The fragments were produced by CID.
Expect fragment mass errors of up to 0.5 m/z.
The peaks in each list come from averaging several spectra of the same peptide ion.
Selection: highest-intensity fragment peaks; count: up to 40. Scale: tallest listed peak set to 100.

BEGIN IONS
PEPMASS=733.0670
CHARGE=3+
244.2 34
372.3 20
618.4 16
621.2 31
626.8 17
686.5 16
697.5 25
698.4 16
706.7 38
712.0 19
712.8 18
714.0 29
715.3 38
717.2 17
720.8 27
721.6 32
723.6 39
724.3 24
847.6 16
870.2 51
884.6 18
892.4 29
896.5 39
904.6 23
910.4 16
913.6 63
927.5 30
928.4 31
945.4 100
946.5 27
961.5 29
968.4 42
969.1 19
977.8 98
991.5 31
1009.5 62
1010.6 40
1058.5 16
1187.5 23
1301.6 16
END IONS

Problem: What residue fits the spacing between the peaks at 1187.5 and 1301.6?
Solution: The step is 114.1; asparagine (N) has residue mass 114.0 and matches it.

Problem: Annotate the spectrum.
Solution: y2 at 244.2, y3 at 372.3, y6 at 686.5, y8 at 896.5, y11(2+) at 626.8, y17(2+) at 969.1, b8 at 945.4, b9 at 1058.5, b10 at 1187.5, b11 at 1301.6, b15(2+) at 870.2, b16(2+) at 913.6, b17(2+) at 977.8, b8-H2O at 927.5, b8-NH3 at 928.4, b16-H2O(2+) at 904.6, b8 M+1 at 946.5

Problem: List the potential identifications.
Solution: FINNELTILENPINLSQPK
Probability correct: 99%

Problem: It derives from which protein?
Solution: Large ribosomal subunit protein uL4m (yml6, O74801), residues 123 to 141.

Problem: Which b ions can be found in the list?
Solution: b8, b9, b10, b11, b15, b16 and b17.